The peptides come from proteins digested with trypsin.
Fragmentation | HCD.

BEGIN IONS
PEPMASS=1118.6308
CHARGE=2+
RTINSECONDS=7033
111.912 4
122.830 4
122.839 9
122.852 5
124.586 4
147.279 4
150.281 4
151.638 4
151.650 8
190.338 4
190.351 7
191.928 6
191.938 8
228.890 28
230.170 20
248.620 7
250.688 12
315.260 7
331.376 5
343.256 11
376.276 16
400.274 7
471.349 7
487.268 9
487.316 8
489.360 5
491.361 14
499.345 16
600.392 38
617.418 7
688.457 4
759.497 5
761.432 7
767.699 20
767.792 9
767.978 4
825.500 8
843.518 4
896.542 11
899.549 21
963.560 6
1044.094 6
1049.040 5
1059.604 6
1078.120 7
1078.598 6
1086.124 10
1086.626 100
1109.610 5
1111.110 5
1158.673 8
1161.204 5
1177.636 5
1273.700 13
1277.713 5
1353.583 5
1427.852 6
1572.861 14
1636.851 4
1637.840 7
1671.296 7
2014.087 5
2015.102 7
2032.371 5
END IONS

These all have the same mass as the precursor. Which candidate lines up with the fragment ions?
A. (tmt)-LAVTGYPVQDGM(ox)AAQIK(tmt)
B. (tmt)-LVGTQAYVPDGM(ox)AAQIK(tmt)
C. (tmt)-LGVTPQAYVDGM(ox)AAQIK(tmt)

C, peptide (tmt)-LGVTPQAYVDGM(ox)AAQIK(tmt).

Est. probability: 99%
Explained peaks: y1 at 376.28 | y2 at 489.36 | y3 at 617.42 | y4 at 688.46 | y5 at 759.50 | y7 at 963.56 | y9 at 1177.64 | y13 at 1636.85 | b1 at 343.26 | b2 at 400.27 | b3 at 499.35 | b4 at 600.39 | b6 at 825.50 | b7 at 896.54 | b8 at 1059.60 | b9 at 1158.67 | b10 at 1273.70 | y7-CH4SO at 899.55 | y13-CH4SO at 1572.86 | a1 at 315.26 | a3 at 471.35 | prec-CH4SO++ at 1086.63 | prec-H2O++ at 1109.61 | whole tag at 230.17